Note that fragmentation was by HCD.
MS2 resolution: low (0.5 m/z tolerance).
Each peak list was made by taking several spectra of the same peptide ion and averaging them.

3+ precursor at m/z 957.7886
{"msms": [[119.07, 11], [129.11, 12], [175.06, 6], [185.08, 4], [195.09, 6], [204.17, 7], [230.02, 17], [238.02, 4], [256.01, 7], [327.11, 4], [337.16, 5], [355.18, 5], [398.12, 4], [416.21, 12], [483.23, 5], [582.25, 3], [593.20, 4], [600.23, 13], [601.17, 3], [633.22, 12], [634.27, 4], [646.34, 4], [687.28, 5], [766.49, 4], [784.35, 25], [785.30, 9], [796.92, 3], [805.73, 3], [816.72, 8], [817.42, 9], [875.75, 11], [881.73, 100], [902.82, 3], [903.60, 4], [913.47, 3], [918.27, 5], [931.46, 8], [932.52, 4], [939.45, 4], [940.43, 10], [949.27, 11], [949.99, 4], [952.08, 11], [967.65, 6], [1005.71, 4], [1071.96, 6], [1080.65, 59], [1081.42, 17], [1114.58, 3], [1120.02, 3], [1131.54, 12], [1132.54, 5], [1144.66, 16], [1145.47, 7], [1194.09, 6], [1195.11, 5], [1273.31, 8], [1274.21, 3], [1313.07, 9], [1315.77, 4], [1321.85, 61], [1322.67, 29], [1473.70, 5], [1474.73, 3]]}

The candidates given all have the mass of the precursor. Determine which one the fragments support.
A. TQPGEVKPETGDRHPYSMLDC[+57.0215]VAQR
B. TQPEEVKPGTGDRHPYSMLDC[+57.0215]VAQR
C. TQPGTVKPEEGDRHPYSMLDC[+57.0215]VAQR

C, namely TQPGTVKPEEGDRHPYSMLDC[+57.0215]VAQR. Matched b and y fragment ions: 12 for A, 12 for B and 16 for C.

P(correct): 99%
Assignments: 175.06 (y_1+) | 230.02 (b_2+) | 327.11 (b_3+) | 633.22 (y_5+) | 634.27 (y_5+ 13C) | 816.72 (y_13++) | 875.75 (y_23-H2O+++ or y_23-NH3+++) | 881.73 (y_23+++) | 902.82 (y_15++) | 931.46 (b_17-H2O++) | 940.43 (b_17++) | 952.08 (precursor-H2O+++) | 967.65 (y_16++) | 1080.65 (y_18++) | 1120.02 (b_20++) | 1144.66 (y_19++) | 1194.09 (y_20++) | 1273.31 (y_22++) | 1313.07 (y_23-NH3++ or y_23-H2O++) | 1321.85 (y_23++)